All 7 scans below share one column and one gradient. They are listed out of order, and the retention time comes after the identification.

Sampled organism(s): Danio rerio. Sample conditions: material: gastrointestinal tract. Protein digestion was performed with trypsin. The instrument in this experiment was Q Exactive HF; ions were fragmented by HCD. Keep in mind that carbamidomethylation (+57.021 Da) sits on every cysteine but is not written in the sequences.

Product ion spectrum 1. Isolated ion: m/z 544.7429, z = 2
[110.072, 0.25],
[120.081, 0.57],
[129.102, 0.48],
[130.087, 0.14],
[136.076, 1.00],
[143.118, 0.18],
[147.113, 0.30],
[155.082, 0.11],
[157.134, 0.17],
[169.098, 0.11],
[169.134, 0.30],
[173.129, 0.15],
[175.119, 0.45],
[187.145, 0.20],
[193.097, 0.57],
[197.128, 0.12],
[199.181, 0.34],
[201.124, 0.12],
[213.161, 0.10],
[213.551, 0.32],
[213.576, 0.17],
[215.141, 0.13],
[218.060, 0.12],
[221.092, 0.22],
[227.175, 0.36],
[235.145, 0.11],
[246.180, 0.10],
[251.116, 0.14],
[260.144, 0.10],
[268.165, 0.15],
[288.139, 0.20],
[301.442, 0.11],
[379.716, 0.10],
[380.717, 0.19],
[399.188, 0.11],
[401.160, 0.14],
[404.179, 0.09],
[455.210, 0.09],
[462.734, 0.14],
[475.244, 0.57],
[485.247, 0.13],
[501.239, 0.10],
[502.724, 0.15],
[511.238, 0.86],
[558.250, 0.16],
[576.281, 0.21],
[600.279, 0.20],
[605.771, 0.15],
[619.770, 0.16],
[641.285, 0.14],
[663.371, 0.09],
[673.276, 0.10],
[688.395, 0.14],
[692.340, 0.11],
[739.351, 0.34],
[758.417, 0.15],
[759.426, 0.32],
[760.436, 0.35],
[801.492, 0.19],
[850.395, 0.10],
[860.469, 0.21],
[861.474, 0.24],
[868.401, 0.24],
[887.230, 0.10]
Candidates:
#1 GYEYTWNR [99%]
Fragment matches:
ion	m/z
Imm-Y	136.076
y_1	175.119
a_2	193.097
b_2	221.092
y_3	475.244
y_4	576.281
y_5	739.351
y_6-H2O	850.395
y_6	868.401
Retention time: 35.8 min

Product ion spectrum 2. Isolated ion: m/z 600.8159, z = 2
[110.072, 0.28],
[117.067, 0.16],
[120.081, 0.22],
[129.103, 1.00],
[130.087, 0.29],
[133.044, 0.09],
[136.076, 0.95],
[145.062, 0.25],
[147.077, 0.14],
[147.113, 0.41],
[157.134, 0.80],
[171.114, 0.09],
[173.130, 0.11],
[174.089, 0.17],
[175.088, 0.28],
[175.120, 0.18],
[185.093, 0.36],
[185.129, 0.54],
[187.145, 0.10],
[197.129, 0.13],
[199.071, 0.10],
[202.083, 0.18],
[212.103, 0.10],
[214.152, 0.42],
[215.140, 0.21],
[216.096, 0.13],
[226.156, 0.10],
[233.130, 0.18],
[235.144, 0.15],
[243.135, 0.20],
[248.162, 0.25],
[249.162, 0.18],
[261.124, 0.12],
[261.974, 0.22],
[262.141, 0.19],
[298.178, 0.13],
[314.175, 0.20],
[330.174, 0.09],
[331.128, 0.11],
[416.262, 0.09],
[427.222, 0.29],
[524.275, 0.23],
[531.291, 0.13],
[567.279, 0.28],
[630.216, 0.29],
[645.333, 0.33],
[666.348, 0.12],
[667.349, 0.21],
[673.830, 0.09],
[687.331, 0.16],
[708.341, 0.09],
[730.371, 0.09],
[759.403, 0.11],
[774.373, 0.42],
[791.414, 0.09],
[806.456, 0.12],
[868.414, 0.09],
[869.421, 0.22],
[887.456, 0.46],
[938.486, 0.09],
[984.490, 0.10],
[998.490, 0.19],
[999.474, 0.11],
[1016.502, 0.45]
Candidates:
#1 ALELENDRLQ [99%]
Fragment matches:
ion	m/z
y_1	147.077
a_2	157.134
b_2	185.129
y_2-NH3	243.135
b_3	314.175
y_3	416.262
y_4	531.291
y_5	645.333
y_6	774.373
y_7	887.456
y_8-H2O	998.490
y_8-NH3	999.474
y_8	1016.502
Retention time: 37.4 min

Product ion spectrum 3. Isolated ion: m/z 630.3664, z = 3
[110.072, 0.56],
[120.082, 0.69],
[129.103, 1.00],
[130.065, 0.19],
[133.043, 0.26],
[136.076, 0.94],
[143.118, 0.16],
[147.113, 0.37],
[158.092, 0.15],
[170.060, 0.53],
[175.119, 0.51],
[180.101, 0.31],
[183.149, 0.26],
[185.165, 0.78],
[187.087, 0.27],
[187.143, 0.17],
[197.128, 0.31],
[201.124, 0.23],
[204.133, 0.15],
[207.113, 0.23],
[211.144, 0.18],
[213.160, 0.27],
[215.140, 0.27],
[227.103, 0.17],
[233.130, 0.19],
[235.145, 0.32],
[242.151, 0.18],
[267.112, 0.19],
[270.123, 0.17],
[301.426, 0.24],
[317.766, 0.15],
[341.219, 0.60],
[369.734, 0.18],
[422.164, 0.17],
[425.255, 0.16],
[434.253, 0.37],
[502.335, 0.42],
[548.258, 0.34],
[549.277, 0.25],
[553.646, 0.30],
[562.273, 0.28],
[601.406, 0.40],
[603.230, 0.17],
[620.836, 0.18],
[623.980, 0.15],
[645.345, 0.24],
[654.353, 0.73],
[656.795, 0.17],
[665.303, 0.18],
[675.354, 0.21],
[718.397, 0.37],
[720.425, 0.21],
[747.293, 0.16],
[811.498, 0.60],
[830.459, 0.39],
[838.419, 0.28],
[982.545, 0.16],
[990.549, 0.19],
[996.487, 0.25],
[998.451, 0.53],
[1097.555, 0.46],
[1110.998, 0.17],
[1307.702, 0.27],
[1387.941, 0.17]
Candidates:
#1 VLQLKPIN[Deamidated]DEHVTIIR [98%]
Fragment matches:
ion	m/z
Imm-H	110.072
y_1-NH3	158.092
y_1	175.119
a_2	185.165
b_2	213.160
b_3	341.219
y_6 2+	369.734
y_7-H2O 2+	425.255
y_7 2+	434.253
y_4	502.335
y_9 2+	549.277
y_5	601.406
y_11-H2O 2+	645.345
y_11 2+	654.353
y_12 2+	718.397
y_14-NH3 2+	830.459
y_8	982.545
y_9	1097.555
y_11	1307.702
Retention time: 58.2 min

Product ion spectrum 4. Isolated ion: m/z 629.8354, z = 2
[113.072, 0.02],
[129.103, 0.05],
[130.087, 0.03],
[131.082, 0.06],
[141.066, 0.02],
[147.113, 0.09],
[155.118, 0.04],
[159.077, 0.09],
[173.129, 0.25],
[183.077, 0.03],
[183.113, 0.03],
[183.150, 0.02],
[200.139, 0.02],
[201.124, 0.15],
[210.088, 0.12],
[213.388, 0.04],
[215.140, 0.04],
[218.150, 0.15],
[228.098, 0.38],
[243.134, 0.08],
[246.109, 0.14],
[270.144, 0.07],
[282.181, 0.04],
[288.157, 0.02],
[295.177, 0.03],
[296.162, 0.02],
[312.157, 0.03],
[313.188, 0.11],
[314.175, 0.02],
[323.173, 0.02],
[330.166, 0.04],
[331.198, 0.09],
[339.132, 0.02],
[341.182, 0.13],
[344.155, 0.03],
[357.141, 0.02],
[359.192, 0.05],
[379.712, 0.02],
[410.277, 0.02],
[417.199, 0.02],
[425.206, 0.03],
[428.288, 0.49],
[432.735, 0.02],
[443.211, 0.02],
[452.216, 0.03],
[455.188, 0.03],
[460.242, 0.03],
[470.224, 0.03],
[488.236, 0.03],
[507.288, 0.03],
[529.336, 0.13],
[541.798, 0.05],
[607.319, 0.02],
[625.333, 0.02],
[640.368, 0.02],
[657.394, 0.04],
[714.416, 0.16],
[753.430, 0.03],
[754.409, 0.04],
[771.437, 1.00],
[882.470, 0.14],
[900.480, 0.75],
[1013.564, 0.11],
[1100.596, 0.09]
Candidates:
#1 ASSLEGGQTPIAK [99%]
Fragment matches:
ion	m/z
y_1-H2O	129.103
y_1-NH3	130.087
a_2	131.082
b_2-H2O	141.066
y_1	147.113
b_2	159.077
y_2-H2O	200.139
y_2-NH3	201.124
internal LE-CO	215.140
y_2	218.150
b_3-H2O	228.098
internal LE	243.134
b_3	246.109
internal SSL-H2O	270.144
internal PIA	282.181
internal SSL	288.157
internal SLE-H2O	312.157
internal SLE	330.166
a_4	331.198
b_4-H2O	341.182
internal GGQT	344.155
b_4	359.192
y_4-H2O	410.277
internal SSLE	417.199
y_4	428.288
a_5	460.242
b_5-H2O	470.224
b_5	488.236
y_10 2+	507.288
y_5	529.336
y_11-H2O 2+	541.798
y_6-NH3	640.368
y_6	657.394
y_7	714.416
y_8-H2O	753.430
y_8-NH3	754.409
y_8	771.437
y_9-H2O	882.470
y_9	900.480
y_10	1013.564
y_11	1100.596
Retention time: 14.9 min

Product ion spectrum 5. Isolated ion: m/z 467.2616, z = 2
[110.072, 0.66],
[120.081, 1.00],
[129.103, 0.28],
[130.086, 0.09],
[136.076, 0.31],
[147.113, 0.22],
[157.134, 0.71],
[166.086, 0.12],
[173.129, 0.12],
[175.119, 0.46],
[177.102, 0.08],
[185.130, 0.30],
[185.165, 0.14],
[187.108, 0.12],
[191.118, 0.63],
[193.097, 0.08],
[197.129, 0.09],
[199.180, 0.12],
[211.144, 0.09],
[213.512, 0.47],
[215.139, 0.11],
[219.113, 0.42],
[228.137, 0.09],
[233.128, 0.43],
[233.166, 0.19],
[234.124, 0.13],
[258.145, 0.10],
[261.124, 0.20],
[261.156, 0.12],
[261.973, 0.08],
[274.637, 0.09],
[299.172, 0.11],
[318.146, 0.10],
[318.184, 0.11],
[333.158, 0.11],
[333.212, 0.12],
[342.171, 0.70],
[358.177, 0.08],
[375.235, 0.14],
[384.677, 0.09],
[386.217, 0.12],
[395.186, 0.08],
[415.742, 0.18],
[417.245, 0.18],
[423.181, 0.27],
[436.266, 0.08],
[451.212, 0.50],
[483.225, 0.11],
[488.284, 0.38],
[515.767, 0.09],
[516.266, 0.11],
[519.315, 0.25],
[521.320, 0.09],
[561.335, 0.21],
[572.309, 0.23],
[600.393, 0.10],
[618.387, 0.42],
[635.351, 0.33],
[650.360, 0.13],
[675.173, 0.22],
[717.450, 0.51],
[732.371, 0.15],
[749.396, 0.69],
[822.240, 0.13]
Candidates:
#1 ALNFAIER [98%]
Fragment matches:
ion	m/z
Imm-F	120.081
a_2	157.134
y_1	175.119
b_2	185.130
b_3	299.172
y_5 2+	318.184
internal NFA	333.158
y_3	417.245
y_4	488.284
y_5	635.351
y_6-NH3	732.371
y_6	749.396
Retention time: 43.9 min

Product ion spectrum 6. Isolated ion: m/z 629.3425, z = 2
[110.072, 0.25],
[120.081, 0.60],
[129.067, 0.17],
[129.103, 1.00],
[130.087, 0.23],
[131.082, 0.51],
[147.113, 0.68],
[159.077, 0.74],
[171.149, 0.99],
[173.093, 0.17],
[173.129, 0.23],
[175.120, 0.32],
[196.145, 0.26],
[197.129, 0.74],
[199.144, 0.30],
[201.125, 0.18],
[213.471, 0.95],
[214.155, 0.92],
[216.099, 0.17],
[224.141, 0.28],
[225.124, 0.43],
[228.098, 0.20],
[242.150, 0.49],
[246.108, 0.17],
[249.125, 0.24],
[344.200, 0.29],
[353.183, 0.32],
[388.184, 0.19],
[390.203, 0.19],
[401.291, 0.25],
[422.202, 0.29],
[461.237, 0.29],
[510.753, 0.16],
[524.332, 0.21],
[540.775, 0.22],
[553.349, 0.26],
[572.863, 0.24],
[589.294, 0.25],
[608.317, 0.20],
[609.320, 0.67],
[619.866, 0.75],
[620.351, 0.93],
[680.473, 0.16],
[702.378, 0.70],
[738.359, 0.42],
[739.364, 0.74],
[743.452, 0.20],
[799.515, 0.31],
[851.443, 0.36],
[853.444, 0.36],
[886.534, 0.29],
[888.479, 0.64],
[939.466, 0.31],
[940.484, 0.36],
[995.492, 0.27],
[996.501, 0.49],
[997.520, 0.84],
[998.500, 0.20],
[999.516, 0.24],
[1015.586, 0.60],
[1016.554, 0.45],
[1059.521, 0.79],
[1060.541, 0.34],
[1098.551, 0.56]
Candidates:
#1 QLQSVLQANEK [99%]
Fragment matches:
ion	m/z
y_1-H2O	129.103
y_1-NH3	130.087
y_1	147.113
a_2	214.155
b_2-H2O	224.141
b_2-NH3	225.124
b_2	242.150
b_3-NH3	353.183
y_3	390.203
y_4	461.237
y_5	589.294
y_6	702.378
y_8	888.479
y_9-NH3	999.516
y_9	1016.554
Retention time: 25.3 min

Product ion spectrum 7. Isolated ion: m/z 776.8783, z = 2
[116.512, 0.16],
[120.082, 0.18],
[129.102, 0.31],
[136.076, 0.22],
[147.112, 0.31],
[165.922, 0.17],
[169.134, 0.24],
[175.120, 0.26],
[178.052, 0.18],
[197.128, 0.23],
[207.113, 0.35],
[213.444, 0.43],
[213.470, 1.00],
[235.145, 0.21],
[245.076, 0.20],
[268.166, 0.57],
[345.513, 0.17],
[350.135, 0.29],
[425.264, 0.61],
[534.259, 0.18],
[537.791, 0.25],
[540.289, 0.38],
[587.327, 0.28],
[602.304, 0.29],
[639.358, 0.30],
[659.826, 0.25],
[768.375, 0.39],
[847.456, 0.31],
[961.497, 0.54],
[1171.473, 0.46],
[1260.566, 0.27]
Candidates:
#1 SFDELNAHVDHIR [99%]
Fragment matches:
ion	m/z
Imm-F	120.082
y_1	175.120
a_2	207.113
internal DE	245.076
b_3	350.135
y_3	425.264
y_9 2+	537.791
y_4	540.289
y_10 2+	602.304
y_5	639.358
y_11 2+	659.826
p-NH3 2+	768.375
y_7	847.456
y_8	961.497
Retention time: 35.3 min